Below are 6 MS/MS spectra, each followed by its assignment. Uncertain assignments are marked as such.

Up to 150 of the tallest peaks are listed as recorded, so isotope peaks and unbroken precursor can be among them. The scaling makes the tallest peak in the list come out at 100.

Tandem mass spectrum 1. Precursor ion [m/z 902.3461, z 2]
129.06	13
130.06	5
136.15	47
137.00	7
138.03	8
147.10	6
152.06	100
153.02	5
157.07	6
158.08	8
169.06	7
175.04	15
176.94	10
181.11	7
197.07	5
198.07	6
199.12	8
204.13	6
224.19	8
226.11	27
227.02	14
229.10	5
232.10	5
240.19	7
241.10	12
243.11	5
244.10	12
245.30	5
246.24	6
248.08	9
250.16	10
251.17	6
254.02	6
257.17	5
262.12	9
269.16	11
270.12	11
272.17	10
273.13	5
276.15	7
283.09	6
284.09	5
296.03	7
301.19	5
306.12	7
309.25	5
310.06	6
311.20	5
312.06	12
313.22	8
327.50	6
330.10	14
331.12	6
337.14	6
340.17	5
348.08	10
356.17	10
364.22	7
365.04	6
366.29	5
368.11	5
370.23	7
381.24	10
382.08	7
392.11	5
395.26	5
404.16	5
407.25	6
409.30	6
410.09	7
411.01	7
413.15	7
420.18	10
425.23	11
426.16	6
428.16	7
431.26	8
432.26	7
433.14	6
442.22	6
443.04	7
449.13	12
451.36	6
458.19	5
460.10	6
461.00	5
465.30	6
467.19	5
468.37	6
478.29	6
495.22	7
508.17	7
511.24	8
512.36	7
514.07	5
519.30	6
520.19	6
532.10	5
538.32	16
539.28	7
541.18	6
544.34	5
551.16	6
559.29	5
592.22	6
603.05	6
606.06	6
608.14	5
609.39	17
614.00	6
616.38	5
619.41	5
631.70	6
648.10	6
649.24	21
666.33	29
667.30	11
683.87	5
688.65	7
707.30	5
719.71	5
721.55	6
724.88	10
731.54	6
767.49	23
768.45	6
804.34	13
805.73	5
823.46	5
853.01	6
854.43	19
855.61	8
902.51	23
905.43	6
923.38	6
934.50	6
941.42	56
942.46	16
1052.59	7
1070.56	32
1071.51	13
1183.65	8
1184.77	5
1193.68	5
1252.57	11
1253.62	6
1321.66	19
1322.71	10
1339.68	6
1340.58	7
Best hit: AS[Phospho]QSS[Phospho]LESSTGPSYSR
Estimated confidence: 55%
Lower-ranked matches: ASQS[Phospho]S[Phospho]LESSTGPSYSR [30%]; AS[Phospho]QS[Phospho]SLESSTGPSYSR [15%]
Protein match: Regulating synaptic membrane exocytosis protein 2 (Rims2, Q9EQZ7) | Location: 1514-1529
Explained peaks (best match): immonium Y at 136.15; y1-17 at 158.08; y1 at 175.04; y2-18 at 244.10; y2 at 262.12; b3-98 at 269.16; b4-98 at 356.17; y3-18 at 407.25; y3 at 425.23; b5-18 at 603.05; y5 at 609.39; y6-17 at 649.24; y6 at 666.33; y6 isotope at 667.30; y7 at 767.49; y7 isotope at 768.45; y8 at 854.43; y8 isotope at 855.61; y9 at 941.42; y9 isotope at 942.46; y10-18 at 1052.59; y10 at 1070.56; y10 isotope at 1071.51; y11 at 1183.65; y11 isotope at 1184.77; y12-98 at 1252.57; y12-98 isotope at 1253.62; y13-98 at 1339.68

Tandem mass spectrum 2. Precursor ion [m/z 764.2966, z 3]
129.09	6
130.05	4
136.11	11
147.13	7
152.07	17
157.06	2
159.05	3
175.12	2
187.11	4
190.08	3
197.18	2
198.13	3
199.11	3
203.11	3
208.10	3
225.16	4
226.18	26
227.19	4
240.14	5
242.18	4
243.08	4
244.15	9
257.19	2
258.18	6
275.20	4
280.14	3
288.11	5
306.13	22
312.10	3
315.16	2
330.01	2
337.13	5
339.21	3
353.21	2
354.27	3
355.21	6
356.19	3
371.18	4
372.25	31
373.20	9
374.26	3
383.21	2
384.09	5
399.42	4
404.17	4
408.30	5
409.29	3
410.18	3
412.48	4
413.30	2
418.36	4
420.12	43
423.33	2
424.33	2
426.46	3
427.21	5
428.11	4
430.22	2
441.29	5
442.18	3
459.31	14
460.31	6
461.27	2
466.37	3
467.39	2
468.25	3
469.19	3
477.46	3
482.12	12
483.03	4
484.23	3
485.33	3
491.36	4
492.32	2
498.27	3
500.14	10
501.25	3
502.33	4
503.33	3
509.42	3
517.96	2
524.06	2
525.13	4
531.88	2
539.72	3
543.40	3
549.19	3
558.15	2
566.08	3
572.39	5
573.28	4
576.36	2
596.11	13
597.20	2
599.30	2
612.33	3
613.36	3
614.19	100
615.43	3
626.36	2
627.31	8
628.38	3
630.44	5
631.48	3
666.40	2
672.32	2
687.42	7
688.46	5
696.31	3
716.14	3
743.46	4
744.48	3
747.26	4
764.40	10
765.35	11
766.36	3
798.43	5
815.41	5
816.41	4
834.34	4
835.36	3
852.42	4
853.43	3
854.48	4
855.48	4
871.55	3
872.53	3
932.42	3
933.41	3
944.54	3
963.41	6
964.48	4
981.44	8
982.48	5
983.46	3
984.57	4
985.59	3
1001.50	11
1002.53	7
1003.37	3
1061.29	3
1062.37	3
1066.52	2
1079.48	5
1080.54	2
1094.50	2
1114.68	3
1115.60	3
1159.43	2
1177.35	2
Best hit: SESHGES[Phospho]SS[Phospho]ELGEQDLSPQK
Estimated confidence: 35%
Lower-ranked matches: SESHGESS[Phospho]S[Phospho]ELGEQDLSPQK [30%]; SESHGES[Phospho]S[Phospho]SELGEQDLSPQK [30%]
Protein match: NAC-alpha domain-containing protein 1 (Nacad, Q5SWP3) | Location: 1313-1332
Explained peaks (best match): y1 at 147.13; y2 at 275.20; y3 at 372.25; y3 isotope at 373.20; y4 at 459.31; b5 at 498.27; y5 at 572.39; b6 at 627.31; b6 isotope at 628.38; y6 at 687.42; b7-98 at 696.31; y7 at 815.41; y8 at 944.54; y9 at 1001.50; y9 isotope at 1002.53; y10 at 1114.68; b10 at 1177.35

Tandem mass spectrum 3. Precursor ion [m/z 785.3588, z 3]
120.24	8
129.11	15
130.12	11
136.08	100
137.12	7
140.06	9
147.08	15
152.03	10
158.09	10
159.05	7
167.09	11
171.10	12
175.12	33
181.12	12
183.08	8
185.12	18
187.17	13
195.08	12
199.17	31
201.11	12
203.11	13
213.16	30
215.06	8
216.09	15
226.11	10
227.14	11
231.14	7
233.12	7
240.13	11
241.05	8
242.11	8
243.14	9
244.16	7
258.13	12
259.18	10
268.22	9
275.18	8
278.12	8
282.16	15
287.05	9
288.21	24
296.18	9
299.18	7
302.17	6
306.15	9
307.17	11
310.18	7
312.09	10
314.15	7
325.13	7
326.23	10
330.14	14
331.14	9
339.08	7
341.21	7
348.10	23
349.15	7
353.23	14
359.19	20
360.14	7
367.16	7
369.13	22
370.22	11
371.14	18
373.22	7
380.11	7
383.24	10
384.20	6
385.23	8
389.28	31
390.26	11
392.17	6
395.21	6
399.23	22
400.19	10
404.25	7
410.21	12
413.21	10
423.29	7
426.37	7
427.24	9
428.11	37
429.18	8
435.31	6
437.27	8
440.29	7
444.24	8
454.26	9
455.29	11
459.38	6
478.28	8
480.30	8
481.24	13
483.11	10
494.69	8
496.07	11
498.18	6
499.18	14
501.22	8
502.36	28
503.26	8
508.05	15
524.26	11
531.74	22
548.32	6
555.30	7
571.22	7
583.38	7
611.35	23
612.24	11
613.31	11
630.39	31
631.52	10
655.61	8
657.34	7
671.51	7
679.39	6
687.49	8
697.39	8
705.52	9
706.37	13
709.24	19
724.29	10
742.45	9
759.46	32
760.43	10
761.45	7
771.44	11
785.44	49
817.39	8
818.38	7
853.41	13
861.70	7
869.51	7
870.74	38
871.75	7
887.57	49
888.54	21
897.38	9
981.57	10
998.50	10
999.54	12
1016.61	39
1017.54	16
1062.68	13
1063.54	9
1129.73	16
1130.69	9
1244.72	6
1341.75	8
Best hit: ETTGGAPTMS[Phospho]PDLEQEQLTIR
Estimated confidence: 90%
Protein match: Reticulon-3 (Rtn3, Q9ES97) | Location: 664-684
Explained peaks: y1-17 at 158.09; y1 at 175.12; a2 at 203.11; b2-18 at 213.16; b2 at 231.14; y2 at 288.21; b3-18 at 314.15; b4-18 at 371.14; y3 at 389.28; y3 isotope at 390.26; b5-18 at 428.11; b5-18 isotope at 429.18; y7^2+ at 444.24; b10-18^2+ at 498.18; y4 at 502.36; y4 isotope at 503.26; y5 at 630.39; y5 isotope at 631.52; y11^2+ at 671.51; b8-18 at 697.39; y6-17 at 742.45; y6 at 759.46; y6 isotope at 760.43; y13-98^2+ at 771.44; y7-18 at 869.51; y14^2+ or y15-98^2+ at 870.74; y7 at 887.57; y7 isotope at 888.54; y8-18 at 998.50; y8-17 at 999.54; y8 at 1016.61; y8 isotope at 1017.54; y19^2+ at 1062.68; y9 at 1129.73; y9 isotope at 1130.69; y10 at 1244.72; y11 at 1341.75

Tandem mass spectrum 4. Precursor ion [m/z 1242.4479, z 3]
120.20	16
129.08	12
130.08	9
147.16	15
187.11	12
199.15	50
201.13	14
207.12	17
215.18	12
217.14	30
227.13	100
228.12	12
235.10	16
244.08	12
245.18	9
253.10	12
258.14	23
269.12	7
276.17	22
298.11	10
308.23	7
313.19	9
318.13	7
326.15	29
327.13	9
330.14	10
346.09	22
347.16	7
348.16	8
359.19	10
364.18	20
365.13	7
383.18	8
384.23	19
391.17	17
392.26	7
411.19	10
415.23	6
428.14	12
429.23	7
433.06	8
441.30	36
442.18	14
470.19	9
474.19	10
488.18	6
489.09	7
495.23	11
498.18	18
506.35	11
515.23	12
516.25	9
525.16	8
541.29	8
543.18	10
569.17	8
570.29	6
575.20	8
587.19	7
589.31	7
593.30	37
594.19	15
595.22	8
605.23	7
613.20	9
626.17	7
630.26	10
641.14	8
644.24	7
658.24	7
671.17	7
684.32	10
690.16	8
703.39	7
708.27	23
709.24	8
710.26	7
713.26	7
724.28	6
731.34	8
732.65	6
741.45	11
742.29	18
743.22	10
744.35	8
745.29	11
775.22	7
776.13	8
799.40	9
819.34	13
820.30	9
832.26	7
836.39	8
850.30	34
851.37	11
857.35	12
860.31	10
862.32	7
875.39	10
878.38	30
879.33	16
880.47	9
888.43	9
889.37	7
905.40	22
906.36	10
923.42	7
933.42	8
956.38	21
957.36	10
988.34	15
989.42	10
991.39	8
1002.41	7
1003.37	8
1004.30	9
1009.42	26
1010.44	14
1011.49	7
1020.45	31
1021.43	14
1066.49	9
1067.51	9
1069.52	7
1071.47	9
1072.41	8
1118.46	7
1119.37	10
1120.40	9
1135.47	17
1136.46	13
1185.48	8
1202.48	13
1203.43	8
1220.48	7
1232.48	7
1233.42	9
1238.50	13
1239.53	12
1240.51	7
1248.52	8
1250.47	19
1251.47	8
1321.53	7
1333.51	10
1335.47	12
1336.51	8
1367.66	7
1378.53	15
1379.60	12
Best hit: FSEMMDHMGGDEDVDLPEVDGADDDS[Phospho]QDSDDEK
Estimated confidence: 99%
Protein match: Prostaglandin E synthase 3 (Ptges3, Q9R0Q7) | Location: 123-155
Explained peaks: y1-18 at 129.08; y1 at 147.16; a2 at 207.12; b2-18 at 217.14; b2 at 235.10; y2-18 at 258.14; y2 at 276.17; b3 at 364.18; b3 isotope at 365.13; y3 at 391.17; y4-18 at 488.18; b4 at 495.23; y4 at 506.35; y5 at 593.30; y5 isotope at 594.19; b5 at 626.17; b12^2+ at 684.32; y6 at 708.27; y6 isotope at 709.24; a6 at 713.26; y7-17 at 819.34; y7 at 836.39; a7 at 850.30; b7-18 at 860.31; b7 at 878.38; b7 isotope at 879.33; y8-98 or b16^2+ at 905.40; b8-18 at 991.39; y8 at 1003.37; b8 at 1009.42; b8 isotope at 1010.44; y9-98 at 1020.45; y9-98 isotope at 1021.43; b9 at 1066.49; y9 at 1118.46; y10-98 at 1135.47; y10-98 isotope at 1136.46; b11-18 at 1220.48; y10 at 1233.42; b11 at 1238.50; b11 isotope at 1239.53; y11-98 at 1250.47; y11-98 isotope at 1251.47; y12-98 at 1321.53; y13-98 at 1378.53; y13-98 isotope at 1379.60

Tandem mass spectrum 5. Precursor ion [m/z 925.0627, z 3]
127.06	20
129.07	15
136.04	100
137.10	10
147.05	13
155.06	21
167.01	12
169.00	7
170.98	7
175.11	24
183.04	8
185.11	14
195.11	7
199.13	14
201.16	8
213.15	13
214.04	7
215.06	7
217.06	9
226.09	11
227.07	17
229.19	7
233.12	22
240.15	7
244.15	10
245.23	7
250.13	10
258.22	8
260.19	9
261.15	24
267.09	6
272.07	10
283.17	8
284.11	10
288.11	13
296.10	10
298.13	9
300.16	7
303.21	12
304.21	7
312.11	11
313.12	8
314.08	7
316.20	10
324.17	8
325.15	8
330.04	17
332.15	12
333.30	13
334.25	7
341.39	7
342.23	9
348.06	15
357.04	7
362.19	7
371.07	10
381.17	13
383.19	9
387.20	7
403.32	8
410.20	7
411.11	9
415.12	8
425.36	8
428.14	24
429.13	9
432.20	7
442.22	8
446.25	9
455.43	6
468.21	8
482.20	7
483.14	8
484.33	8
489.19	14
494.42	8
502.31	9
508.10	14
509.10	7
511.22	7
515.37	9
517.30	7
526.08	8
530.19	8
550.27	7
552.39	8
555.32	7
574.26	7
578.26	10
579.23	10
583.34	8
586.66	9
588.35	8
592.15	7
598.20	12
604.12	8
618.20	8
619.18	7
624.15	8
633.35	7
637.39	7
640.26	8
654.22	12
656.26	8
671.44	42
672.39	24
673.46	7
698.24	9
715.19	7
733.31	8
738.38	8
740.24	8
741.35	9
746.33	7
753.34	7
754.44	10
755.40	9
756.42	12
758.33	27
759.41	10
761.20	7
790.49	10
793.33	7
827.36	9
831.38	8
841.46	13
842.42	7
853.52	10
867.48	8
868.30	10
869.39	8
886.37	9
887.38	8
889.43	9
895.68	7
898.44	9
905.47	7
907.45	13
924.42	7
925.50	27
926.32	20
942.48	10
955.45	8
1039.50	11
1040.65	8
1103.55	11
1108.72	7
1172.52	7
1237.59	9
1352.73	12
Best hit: GPPEGSETMPYIDES[Phospho]PTM[Oxidation]SPQLSAR
Estimated confidence: 95%
Protein match: Active breakpoint cluster region-related protein (Abr, Q5SSL4) | Location: 39-63
Explained peaks: a2 at 127.06; immonium Y at 136.04; b2 at 155.06; y1 at 175.11; y3-17 at 316.20; y3 at 333.30; b4 at 381.17; y4 at 446.25; y5 at 574.26; b7 at 654.22; y6 at 671.44; y6 isotope at 672.39; y7-17 at 741.35; y7 at 758.33; y7 isotope at 759.41; b9-18 at 868.30; b9 at 886.37; y8 at 905.47; y10 at 1103.55; y11-98 at 1172.52

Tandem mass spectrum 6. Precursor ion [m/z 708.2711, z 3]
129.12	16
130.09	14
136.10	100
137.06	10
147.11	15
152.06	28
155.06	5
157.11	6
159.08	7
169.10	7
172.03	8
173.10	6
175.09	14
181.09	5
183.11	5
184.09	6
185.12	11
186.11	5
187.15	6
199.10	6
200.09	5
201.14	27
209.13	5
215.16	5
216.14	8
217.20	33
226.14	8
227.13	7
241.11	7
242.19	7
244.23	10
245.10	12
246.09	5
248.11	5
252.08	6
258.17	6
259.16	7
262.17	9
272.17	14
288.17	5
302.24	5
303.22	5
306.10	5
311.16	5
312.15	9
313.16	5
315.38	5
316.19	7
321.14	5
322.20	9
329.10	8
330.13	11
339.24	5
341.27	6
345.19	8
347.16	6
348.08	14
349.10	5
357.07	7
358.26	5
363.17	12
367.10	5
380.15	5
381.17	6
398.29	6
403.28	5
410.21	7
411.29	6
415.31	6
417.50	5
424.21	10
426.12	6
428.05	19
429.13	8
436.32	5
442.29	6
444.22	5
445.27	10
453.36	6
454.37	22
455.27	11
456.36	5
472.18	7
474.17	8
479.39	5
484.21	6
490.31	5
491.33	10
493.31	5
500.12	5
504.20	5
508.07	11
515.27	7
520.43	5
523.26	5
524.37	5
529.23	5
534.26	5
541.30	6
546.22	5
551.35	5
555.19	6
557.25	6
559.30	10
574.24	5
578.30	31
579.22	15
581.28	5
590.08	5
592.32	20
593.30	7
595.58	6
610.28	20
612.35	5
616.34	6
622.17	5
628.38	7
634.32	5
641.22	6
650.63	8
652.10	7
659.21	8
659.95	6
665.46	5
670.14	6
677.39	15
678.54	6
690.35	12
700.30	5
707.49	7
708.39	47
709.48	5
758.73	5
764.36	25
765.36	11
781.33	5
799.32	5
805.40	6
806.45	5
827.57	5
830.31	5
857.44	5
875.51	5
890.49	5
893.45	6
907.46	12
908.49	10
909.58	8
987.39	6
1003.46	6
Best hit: MLAES[Phospho]DDSGDEESVSQTDK
Estimated confidence: 55%
Lower-ranked matches: MLAESDDS[Phospho]GDEESVSQTDK [40%]
Protein match: Oxysterol-binding protein 1 (Osbp, Q3B7Z2) | Location: 184-202
Explained peaks (best match): y1-18 at 129.12; y1 at 147.11; a2 at 217.20; b2 at 245.10; y2 at 262.17; a3 at 288.17; b3 at 316.19; y3-18 at 345.19; y3 at 363.17; b4 at 445.27; y4-17 at 474.17; y4 at 491.33; y5 at 578.30; y5 isotope at 579.22; y6 at 677.39; y6 isotope at 678.54; y7 at 764.36; y7 isotope at 765.36; y8 at 893.45

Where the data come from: Species: Mus musculus. Spectra were acquired on Orbitrap Fusion Lumos. Fragments were measured at unit resolution, so match them within 0.5 m/z.